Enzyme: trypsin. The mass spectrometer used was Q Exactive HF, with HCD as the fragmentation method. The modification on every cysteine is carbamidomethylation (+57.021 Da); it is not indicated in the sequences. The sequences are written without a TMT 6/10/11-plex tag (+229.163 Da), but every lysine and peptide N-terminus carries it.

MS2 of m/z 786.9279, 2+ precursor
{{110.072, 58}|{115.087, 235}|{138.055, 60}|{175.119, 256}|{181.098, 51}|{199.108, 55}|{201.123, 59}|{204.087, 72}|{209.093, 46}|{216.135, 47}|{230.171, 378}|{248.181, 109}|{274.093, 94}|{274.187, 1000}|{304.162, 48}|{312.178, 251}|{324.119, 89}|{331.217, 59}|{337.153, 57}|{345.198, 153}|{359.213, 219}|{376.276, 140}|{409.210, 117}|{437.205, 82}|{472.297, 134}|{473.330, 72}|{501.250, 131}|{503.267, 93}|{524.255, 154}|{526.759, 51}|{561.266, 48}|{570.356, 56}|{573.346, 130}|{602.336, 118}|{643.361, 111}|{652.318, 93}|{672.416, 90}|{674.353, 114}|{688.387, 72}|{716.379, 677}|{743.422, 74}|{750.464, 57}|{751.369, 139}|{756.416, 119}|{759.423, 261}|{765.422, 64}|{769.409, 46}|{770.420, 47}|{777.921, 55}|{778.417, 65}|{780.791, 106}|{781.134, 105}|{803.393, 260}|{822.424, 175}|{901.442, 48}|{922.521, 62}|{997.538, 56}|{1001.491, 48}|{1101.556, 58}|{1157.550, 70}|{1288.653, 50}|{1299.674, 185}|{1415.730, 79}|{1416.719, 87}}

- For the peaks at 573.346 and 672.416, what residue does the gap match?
  A residue mass of 99.068, that of valine (V), matches the observed gap of 99.070.

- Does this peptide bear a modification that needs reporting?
  No, nothing to report.

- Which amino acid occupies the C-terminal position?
  That is arginine (R).

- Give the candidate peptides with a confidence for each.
  ELTVDPTAAGDVR (confidence 99%)

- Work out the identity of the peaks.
  175.119: y1 | 230.171: cleaved tag | 274.187: y2 | 331.217: a1 | 359.213: b1 | 472.297: b2 | 573.346: b3 | 672.416: b4 | 777.921: p-H2O^2+ | 778.417: p-NH3^2+ | 901.442: y9 | 1101.556: y11 | 1299.674: b11

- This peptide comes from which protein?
  Kinesin-like protein KIF2A (Kif2a, Q9WV63), residues 551 to 563 (shared; other genes: 1).

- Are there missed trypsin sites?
  No missed sites.

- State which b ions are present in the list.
  b1, b2, b3, b4 and b11.